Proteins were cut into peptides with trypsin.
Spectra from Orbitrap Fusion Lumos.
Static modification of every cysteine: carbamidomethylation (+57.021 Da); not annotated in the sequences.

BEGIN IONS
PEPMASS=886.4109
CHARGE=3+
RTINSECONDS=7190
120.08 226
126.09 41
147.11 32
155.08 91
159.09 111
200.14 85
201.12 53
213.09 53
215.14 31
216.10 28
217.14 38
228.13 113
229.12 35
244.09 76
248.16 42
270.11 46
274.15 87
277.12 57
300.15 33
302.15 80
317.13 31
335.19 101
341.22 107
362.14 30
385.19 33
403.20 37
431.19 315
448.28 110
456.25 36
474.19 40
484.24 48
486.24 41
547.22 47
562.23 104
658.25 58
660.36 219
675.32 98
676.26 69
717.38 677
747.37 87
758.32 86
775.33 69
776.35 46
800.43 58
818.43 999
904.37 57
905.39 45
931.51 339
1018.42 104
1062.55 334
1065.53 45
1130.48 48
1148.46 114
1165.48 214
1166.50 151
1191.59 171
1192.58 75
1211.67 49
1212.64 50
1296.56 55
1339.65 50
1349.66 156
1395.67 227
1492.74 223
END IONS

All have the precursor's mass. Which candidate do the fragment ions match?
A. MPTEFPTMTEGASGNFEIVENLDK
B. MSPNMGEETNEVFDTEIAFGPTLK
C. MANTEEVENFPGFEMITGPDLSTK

C fits best. b and y ions with a match: 4 for A, 1 for B and 19 for C.

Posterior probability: 99%
Peak identities:
- immonium F, 120.08
- y_1, 147.11
- PG internal, 155.08
- LS internal, 201.12
- PD internal, 213.09
- IT internal, 215.14
- NT internal, 216.10
- EV internal, 229.12
- EN internal, 244.09
- y_2, 248.16
- GPD internal, 270.11
- FE internal, 277.12
- FPG internal, 302.15
- b_3, 317.13
- y_3, 335.19
- PGFE internal, 431.19
- y_4, 448.28
- b_5, 547.22
- PGFEM internal, 562.23
- b_6-H2O, 658.25
- y_6, 660.36
- PGFEMI internal, 675.32
- b_6, 676.26
- y_7, 717.38
- b_7-NH3, 758.32
- b_7, 775.33
- y_8, 818.43
- b_8, 904.37
- y_9, 931.51
- b_9, 1018.42
- y_10, 1062.55
- b_10-NH3, 1148.46
- b_10, 1165.48
- y_11, 1191.59
- y_13, 1395.67
- y_14, 1492.74